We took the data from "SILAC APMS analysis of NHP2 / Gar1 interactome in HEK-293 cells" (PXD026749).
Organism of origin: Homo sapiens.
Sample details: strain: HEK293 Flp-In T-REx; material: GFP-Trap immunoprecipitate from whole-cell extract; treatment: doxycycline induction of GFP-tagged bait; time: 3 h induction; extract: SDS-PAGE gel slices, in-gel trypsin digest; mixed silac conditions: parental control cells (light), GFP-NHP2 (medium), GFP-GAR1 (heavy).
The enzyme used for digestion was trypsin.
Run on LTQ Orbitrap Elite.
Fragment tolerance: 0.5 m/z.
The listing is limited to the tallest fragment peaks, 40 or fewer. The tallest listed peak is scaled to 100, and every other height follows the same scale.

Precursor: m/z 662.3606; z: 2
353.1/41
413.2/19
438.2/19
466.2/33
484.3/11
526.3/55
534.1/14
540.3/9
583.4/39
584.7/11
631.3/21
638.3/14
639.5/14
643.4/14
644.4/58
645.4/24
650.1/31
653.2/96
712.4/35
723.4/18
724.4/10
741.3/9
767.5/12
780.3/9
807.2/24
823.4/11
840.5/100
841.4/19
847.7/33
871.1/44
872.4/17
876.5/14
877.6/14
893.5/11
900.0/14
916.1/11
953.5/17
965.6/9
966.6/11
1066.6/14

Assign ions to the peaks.
* 413.2 = y3
* 526.3 = y4
* 583.4 = y5
* 712.4 = y6
* 840.5 = y7
* 953.5 = y8
* 1066.6 = y9
* 534.1 = y9++
* 484.3 = b4
* 741.3 = b6
* 823.4 = y7-NH3
* 353.1 = b3-H2O
* 466.2 = b4-H2O
* 723.4 = b6-H2O
* 780.3 = b7-H2O
* 893.5 = b8-H2O
* 653.2 = precursor-H2O++
* 724.4 = b6-H2O M+1
* 841.4 = y7 M+1

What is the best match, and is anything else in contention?
EQLIQEGLLDR(+10) (confidence 99%)